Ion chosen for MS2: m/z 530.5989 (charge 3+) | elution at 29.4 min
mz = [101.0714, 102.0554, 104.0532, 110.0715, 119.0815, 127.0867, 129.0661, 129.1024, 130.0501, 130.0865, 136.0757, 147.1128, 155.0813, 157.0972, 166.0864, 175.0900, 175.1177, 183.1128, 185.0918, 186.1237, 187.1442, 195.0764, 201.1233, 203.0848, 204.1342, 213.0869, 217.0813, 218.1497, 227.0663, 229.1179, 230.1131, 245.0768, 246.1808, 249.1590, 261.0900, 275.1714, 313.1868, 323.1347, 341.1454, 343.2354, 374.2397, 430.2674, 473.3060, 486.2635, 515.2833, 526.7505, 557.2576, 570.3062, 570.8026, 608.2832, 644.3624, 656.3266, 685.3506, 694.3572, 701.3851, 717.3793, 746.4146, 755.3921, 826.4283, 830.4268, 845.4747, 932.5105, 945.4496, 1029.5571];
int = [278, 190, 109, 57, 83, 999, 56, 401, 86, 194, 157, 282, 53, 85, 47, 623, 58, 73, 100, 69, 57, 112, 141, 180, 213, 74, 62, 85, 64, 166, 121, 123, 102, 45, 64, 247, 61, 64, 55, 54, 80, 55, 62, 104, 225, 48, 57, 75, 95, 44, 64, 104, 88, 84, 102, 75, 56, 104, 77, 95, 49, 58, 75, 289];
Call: AMETQPSKEDVVAGK - 99%
Chemical formula: C66H112N18O25S | Share of listed intensity explained: 51% | Bond coverage: 10 of 14 | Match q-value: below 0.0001 | Source protein: Zinc finger protein 593 homolog (CG3224, Q9W3Y0) | Location: 116-130 | Organism: Drosophila melanogaster | Neutral mass: 1588.775 Da | Residues whose order the peaks leave open: A1-M2, E3-Q5, E9-D10
Peak identities:
  147.1128 y1
  204.1342 y2
  275.1714 y3
  374.2397 y4
  473.3060 y5
  717.3793 y7
  845.4747 y8
  932.5105 y9
  1029.5571 y10
  515.2833 y10^2
  694.3572 y13^2
  203.0848 b2
  129.1024 y1-18
  130.0865 y1-17
  186.1237 y2-18
  570.3062 y11-18^2
  570.8026 y11-17^2
  685.3506 y13-18^2
  175.0900 a2
  313.1868 int PSK
  557.2576 int PSKED
  656.3266 int PSKEDV
  101.0714 immonium Q
  102.0554 immonium E
  104.0532 immonium M

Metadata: Organism of origin: Drosophila melanogaster. Digestion protease: trypsin. MS instrument: Q Exactive | fragmentation: HCD.